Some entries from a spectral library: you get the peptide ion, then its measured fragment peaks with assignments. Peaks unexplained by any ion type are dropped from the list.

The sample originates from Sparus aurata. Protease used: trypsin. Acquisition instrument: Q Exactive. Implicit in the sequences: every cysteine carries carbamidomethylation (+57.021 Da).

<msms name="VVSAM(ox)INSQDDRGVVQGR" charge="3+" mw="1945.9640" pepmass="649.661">
<m_z>158.092 159.076 171.149 175.118 199.143 232.139 268.165 306.111 386.231 443.745 459.266 565.287 608.803 615.354 657.309 665.824 722.365 763.886 771.452 795.885 796.385 799.404 831.401 831.902 842.918 865.914 874.917 886.481</m_z>
<height>0.05 0.07 0.88 0.18 0.33 0.06 0.06 0.08 0.14 0.24 0.05 0.05 0.18 0.07 0.06 0.44 0.45 0.16 0.06 0.13 0.15 0.15 0.07 0.09 1.00 0.08 0.69 0.05</height>
<label>"y1-NH3" "SA internal" "a2" "y1" "b2" "y2" "b3-H2O" "SAM(ox) internal" "y7²⁺" "y8²⁺" "y4" "y10²⁺" "y11²⁺" "y6" "y12-NH3²⁺" "y12²⁺" "y13²⁺" "y14-CH4SO²⁺" "y7" "y14²⁺" "y14²⁺ 13C" "y15-CH4SO²⁺" "y15²⁺" "y15²⁺ 13C" "y16-CH4SO²⁺" "y16-H2O²⁺" "y16²⁺" "y8"</label>
</msms>
Match confidence: 0.99

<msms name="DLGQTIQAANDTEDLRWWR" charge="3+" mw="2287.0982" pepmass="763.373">
<m_z>159.091 171.112 175.118 186.086 187.143 197.127 201.122 215.138 229.117 242.148 269.123 286.137 287.133 408.732 497.234 515.243 581.290 695.825 731.343 766.861 816.458 821.886 822.381 830.890 887.432 887.933 929.445 937.956 1021.991 1030.495</m_z>
<height>0.09 0.09 0.32 0.14 0.15 0.10 1.00 0.17 0.40 0.09 0.18 0.09 0.12 0.21 0.10 0.08 0.31 0.09 0.22 0.54 0.21 0.11 0.38 0.76 0.40 0.50 0.07 0.63 0.11 0.34</height>
<label>"immonium W" "LG internal" "y1" "GQ internal" "TI-CO internal" "TI-H2O internal" "a2" "TI internal" "b2" "IQ internal" "GQT-H2O internal" "b3" "GQT internal" "y5²⁺" "b5-H2O" "b5" "y8²⁺" "y10²⁺" "y11²⁺" "y12²⁺" "y5" "y13-H2O²⁺" "y13-NH3²⁺" "y13²⁺" "y14²⁺" "y14²⁺ 13C" "y15-NH3²⁺" "y15²⁺" "y17-NH3²⁺" "y17²⁺"</label>
</msms>
Match confidence: 0.99

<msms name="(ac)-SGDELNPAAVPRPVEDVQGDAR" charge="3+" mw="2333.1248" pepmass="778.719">
<m_z>169.060 173.055 175.118 197.127 212.102 228.133 242.149 245.076 246.155 268.164 284.086 302.097 413.128 431.139 526.214 544.222 645.328 669.839 719.371 754.890 790.409 838.935 895.956 952.498 1085.516 1321.644</m_z>
<height>0.07 0.10 0.14 0.04 0.06 0.09 0.04 0.08 0.41 0.05 0.13 0.42 0.12 0.33 0.04 0.07 0.13 0.20 0.12 0.10 0.08 1.00 0.50 0.16 0.08 0.05</height>
<label>"b2-H2O" "GD internal" "y1" "VP internal" "NP internal" "LN internal" "AAV internal" "DE internal" "y2" "AVP internal" "b3-H2O" "b3" "b4-H2O" "b4" "b5-H2O" "b5" "y6" "y12²⁺" "y13²⁺" "y14²⁺" "y15²⁺" "y16²⁺" "y17²⁺" "y18²⁺" "y10" "y12-NH3"</label>
</msms>
Match confidence: 0.99

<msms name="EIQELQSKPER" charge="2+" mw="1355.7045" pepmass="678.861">
<m_z>101.071 102.055 175.118 198.087 215.139 216.097 225.123 230.113 240.097 242.149 243.133 258.108 353.181 371.191 401.213 429.245 482.223 500.234 529.306 548.789 549.286 557.794 613.315 616.341 669.855 723.369 727.370 744.398 857.482 986.524 1097.547 1114.583</m_z>
<height>0.70 0.14 0.41 0.13 0.95 0.12 0.18 0.09 0.09 0.17 0.22 0.46 0.62 0.39 1.00 0.16 0.29 0.19 0.16 0.31 0.47 0.29 0.09 0.68 0.51 0.12 0.15 0.74 0.66 0.59 0.12 0.52</height>
<label>"immonium Q" "a1" "y1" "QS-H2O internal" "a2" "QS internal" "b2-H2O" "QE-CO internal" "QE-H2O internal" "IQ internal" "b2" "QE internal" "b3-H2O" "b3" "y3" "y7²⁺" "b4-H2O" "b4" "y4" "y9-H2O²⁺" "y9-NH3²⁺" "y9²⁺" "b5" "y5" "parent-H2O²⁺" "b6-H2O" "y6-NH3" "y6" "y7" "y8" "y9-NH3" "y9"</label>
</msms>
Match confidence: 0.99